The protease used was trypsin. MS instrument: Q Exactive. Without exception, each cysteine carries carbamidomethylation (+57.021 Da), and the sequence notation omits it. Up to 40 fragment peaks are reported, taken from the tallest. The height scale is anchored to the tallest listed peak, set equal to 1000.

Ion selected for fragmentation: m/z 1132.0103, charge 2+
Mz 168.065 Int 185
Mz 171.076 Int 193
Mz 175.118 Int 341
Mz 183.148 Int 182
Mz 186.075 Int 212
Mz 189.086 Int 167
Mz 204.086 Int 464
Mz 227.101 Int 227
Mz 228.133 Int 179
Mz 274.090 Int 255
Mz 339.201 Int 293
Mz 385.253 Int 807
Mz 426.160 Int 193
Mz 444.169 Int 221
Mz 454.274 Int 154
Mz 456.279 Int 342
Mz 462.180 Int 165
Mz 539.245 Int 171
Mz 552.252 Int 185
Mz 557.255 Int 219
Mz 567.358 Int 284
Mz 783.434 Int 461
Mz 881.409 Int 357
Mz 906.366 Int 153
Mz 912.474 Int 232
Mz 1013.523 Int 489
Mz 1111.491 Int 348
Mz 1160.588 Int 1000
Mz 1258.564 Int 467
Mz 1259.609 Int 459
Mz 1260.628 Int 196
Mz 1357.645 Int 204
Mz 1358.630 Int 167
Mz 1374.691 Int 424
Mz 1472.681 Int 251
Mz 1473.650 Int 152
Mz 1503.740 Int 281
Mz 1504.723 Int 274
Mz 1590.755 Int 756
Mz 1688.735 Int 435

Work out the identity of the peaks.
175.118 [y1], 385.253 [y3], 552.252 [y4], 881.409 [y7], 1111.491 [y9], 1258.564 [y10], 1357.645 [y11], 1688.735 [y14], 189.086 [b2], 462.180 [b5], 906.366 [b9], 454.274 [y4-H3PO4], 567.358 [y5-H3PO4], 783.434 [y7-H3PO4], 912.474 [y8-H3PO4], 1013.523 [y9-H3PO4], 1160.588 [y10-H3PO4], 1374.691 [y12-H3PO4], 1590.755 [y14-H3PO4], 171.076 [b2-H2O], 444.169 [b5-H2O], 557.255 [b6-H2O]

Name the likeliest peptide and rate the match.
STEGSLSEDVFTESELS(ph)PIR
Posterior probability: 99%

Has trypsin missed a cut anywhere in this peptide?
No missed sites.

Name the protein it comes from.
Oxidation resistance protein 1 (OXR1, A0A5F7ZXG1, Macaca mulatta), residues 330 to 349.